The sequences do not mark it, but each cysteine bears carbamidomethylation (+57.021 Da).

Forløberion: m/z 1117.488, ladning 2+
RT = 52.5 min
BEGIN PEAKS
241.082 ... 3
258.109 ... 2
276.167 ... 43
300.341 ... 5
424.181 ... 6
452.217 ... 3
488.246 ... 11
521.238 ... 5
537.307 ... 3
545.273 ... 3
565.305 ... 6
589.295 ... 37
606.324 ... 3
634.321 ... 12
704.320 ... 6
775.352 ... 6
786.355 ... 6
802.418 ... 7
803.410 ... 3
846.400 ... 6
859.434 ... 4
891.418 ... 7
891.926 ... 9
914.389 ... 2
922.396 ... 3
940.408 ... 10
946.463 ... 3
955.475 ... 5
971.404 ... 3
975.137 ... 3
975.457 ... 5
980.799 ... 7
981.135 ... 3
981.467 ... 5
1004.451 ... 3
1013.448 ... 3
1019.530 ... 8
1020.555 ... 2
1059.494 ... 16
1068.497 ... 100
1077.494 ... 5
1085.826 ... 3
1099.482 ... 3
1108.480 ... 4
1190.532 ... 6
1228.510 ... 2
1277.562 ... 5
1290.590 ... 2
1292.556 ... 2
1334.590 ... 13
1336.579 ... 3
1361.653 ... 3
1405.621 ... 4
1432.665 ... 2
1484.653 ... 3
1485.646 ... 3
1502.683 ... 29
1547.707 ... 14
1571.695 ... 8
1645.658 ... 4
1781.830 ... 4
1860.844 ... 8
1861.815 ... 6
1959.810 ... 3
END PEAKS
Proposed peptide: [-17.0265]-QDKPLS[+79.9663]PAGSSQEAADTPDTR (99%)
Chemical formula: C88H141N26O40P
Explained intensity: 81%
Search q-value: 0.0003
Species: Homo sapiens
Observed mass: 2232.961 Da
Order not fixed by the main ion series: Q1-D2, S11-Q12, T20-R21
Peak annotations: 258.11 = int. QE | 276.17 = y2 | 452.22 = b4 | 488.25 = y4 | 537.31 = a5 | 565.31 = b5 | 589.30 = y5 | 634.32 = b6-H3PO4 | 704.32 = y6 | 775.35 = y7 | 786.36 = y16-H3PO4^2 | 802.42 = b8-H3PO4 | 846.40 = y8 | 859.43 = b9-H3PO4 | 891.42 = y18-H3PO4^2 | 891.93 = y18-H3PO4^2 13C | 922.40 = b18^2 | 940.41 = y18^2 | 946.46 = b10-H3PO4 | 955.48 = y19-H3PO4^2 | 971.40 = b19-NH3^2 | 975.46 = y9 | 1004.45 = y19^2 | 1068.50 = parent-H3PO4^2 | 1108.48 = parent-H2O^2 | 1190.53 = y11 | 1277.56 = y12 | 1290.59 = b13-H3PO4 | 1334.59 = y13 | 1361.65 = b14-H3PO4 | 1405.62 = y14 | 1432.67 = b15-H3PO4 | 1484.65 = y15-H2O | 1485.65 = y15-NH3 | 1502.68 = y15 | 1547.71 = b16-H3PO4 | 1571.70 = y16-H3PO4 | 1645.66 = b16 | 1781.83 = y18-H3PO4 | 1860.84 = b19-H3PO4 | 1861.82 = y18-H2O

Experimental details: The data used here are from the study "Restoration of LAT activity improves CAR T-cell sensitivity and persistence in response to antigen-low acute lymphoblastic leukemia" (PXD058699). In terms of species, the sample is from Homo sapiens. Digestion was done with trypsin. Precursors were fragmented using HCD; instrument: Q Exactive HF-X.